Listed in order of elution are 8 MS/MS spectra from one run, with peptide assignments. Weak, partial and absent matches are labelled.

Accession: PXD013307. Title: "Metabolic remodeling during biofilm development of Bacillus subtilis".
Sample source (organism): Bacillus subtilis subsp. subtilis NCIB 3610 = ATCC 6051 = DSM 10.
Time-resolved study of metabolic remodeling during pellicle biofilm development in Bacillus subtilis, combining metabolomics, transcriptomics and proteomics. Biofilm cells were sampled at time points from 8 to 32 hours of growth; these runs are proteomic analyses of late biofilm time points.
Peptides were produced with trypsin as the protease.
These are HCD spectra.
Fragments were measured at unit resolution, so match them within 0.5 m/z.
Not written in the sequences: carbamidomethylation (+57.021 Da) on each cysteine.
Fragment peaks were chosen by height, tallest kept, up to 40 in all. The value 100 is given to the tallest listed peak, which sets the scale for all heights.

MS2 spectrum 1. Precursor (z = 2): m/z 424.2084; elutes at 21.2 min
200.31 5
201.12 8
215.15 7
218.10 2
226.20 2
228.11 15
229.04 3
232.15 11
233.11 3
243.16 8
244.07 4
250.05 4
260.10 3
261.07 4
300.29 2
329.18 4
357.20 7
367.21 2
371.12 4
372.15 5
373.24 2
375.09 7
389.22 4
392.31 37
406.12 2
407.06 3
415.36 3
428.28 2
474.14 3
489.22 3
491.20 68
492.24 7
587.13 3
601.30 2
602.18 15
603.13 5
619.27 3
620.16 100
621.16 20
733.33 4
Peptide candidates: {"GGIEVCGR": "95%"}
Fragment assignments:
215.15 → y2-NH3
228.11 → b3
232.15 → y2
329.18 → a4
357.20 → b4
367.21 → y6²⁺
375.09 → y3-NH3
392.31 → y3
474.14 → y4-NH3
491.20 → y4
492.24 → y4 M+1
602.18 → y5-H2O
603.13 → y5-H2O M+1
620.16 → y5
621.16 → y5 M+1
733.33 → y6

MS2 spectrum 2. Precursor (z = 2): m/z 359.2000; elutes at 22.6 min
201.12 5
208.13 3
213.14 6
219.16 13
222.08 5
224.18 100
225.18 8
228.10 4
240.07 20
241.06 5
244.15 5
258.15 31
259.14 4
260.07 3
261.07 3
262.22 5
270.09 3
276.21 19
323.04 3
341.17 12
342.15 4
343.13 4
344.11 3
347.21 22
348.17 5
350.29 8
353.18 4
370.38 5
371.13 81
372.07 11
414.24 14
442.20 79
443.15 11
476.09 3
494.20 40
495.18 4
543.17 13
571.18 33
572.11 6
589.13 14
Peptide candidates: not identified

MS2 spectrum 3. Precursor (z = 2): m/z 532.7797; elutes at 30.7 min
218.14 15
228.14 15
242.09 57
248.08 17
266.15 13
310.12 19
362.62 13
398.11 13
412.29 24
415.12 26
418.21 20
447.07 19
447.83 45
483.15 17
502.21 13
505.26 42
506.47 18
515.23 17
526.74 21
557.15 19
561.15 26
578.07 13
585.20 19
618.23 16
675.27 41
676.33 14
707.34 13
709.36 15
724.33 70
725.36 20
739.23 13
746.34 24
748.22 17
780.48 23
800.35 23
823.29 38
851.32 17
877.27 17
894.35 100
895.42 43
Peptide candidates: unassigned

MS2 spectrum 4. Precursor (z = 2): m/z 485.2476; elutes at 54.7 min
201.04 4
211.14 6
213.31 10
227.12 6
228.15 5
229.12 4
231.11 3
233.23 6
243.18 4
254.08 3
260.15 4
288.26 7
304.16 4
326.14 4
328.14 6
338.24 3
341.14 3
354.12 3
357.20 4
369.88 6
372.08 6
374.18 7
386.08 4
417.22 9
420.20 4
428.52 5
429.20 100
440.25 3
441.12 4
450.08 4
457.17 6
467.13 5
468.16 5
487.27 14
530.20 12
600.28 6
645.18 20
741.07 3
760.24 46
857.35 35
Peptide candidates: none found

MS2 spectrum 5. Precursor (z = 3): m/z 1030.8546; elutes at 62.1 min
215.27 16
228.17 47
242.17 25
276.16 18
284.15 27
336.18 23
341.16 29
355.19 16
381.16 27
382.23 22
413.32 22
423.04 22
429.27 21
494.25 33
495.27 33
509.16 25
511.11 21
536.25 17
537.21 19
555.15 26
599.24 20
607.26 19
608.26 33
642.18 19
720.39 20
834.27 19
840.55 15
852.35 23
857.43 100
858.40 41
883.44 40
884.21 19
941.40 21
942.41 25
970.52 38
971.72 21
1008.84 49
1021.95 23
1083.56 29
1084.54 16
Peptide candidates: unidentified

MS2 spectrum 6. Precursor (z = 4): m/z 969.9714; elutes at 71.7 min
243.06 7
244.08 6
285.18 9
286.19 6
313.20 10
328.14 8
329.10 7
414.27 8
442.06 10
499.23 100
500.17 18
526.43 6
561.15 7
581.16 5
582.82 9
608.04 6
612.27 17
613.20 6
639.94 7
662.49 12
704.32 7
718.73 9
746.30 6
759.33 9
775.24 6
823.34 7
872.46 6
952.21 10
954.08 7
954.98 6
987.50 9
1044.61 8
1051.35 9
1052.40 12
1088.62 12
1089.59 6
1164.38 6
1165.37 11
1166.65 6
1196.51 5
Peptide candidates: no peptide assigned

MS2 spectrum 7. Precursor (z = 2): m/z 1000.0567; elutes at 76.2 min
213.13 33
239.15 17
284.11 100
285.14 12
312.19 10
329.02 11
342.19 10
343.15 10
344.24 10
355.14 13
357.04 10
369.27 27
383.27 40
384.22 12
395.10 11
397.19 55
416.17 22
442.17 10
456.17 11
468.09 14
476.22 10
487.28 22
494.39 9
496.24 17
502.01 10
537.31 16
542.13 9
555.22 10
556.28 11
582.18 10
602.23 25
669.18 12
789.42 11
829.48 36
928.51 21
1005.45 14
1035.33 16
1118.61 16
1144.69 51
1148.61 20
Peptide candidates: unknown

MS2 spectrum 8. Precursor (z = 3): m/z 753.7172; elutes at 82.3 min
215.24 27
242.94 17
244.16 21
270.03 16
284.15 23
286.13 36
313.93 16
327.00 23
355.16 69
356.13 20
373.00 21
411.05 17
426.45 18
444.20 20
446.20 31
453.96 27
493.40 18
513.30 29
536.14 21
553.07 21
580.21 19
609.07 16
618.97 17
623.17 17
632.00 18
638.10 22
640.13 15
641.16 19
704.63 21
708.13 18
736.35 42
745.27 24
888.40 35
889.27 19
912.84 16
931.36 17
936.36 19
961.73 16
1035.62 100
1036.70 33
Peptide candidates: no peptide assigned